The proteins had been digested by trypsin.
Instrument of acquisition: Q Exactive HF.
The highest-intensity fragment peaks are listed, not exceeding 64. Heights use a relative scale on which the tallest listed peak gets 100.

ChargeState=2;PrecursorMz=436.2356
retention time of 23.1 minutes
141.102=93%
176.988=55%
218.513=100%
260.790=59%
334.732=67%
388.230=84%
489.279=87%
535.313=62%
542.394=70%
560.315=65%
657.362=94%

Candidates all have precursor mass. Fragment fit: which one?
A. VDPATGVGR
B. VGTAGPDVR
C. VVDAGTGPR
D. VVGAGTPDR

A fits best. The matched b and y ions number 4 for A, 0 for B, 0 for C and 0 for D.

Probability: 0.99
Interpreted peaks:
- 388.230: y4+
- 489.279: y5+
- 560.315: y6+
- 657.362: y7+